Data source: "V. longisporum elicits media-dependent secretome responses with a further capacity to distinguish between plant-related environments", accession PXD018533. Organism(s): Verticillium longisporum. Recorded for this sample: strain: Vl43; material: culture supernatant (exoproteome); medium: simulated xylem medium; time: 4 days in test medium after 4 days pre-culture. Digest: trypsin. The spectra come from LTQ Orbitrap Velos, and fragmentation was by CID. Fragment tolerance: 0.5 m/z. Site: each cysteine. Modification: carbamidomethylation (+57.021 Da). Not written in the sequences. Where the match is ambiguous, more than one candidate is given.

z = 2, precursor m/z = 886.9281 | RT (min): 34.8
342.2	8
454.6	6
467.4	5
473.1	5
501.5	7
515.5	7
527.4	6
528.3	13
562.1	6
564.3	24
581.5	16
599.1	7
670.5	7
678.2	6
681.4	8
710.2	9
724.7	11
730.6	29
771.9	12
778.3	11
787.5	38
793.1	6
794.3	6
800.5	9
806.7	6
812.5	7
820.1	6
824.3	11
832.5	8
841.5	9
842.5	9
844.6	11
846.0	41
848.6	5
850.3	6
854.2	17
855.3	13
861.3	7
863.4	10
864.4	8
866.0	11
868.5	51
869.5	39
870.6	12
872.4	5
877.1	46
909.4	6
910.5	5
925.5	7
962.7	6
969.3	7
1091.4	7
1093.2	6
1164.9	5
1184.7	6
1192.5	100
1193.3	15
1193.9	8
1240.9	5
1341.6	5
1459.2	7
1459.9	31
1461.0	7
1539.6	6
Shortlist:
#1 AQNPGLPSDVITCGESK (98%)
PTMs: only the fixed ones; Elemental formula: C73H121N21O28S; Calculated monoisotopic mass: 1771.8411 Da; Mass error: +0.3 ppm; Intensity explained: 37%; Peptide ends: one end was not made by the enzyme
Peak annotations: 562.1 [y5-H2O], 564.3 [b6-NH3], 581.5 [b6], 678.2 [b7], 681.4 [y6], 730.6 [y14^2+], 787.5 [y15^2+], 842.5 [y16-H2O^2+], 863.4 [b9-NH3], 962.7 [b10-NH3], 1192.5 [y11], 1193.3 [y11 isotope], 1459.9 [y14], 1461.0 [y14 isotope], 1539.6 [b15]